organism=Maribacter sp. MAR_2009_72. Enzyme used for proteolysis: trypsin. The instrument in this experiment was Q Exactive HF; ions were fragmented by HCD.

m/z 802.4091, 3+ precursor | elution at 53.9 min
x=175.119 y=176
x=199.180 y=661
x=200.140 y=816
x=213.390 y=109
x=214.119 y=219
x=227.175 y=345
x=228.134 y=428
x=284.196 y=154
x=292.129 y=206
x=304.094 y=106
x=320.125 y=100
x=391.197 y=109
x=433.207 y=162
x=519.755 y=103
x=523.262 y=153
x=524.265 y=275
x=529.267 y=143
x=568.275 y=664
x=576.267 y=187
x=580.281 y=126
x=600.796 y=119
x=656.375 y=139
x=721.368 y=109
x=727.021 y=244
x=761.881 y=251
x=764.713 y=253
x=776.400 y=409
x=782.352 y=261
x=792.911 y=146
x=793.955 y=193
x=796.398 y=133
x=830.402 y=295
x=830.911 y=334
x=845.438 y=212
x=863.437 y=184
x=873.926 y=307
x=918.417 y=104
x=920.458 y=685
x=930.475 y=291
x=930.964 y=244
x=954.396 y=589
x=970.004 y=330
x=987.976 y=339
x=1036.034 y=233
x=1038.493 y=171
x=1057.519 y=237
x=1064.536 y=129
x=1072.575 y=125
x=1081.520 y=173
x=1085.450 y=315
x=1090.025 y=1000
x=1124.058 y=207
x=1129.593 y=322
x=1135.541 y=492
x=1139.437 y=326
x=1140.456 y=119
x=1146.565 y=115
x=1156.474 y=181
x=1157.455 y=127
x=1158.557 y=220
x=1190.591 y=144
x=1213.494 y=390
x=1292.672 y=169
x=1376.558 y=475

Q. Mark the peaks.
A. [(175.119, "y1"), (199.180, "a2"), (227.175, "b2"), (284.196, "b3"), (292.129, "int(FSG)"), (320.125, "int(GFD)"), (433.207, "int(LGFD)"), (529.267, "y10++"), (580.281, "y5"), (727.021, "y21+++"), (761.881, "y15++"), (764.713, "y22+++"), (776.400, "y7"), (796.398, "p-H2O+++"), (830.402, "y16++"), (830.911, "y16++ iso1"), (863.437, "y8"), (873.926, "y17++"), (920.458, "y9"), (930.475, "y18++"), (987.976, "y19++"), (1057.519, "y10"), (1081.520, "y21-NH3++"), (1090.025, "y21++"), (1146.565, "y22++"), (1158.557, "y11")]

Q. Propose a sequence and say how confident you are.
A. ILGFDLSHGGHLTHGSPVNFSGR
Match confidence: 99%
Probably co-isolated: NIYGAMGDNENFMK (2+, m/z 802.35): b2 228.134, b3 391.197, y6 782.352, y8 954.396, y10 1156.474, y11 1213.494, y12 1376.558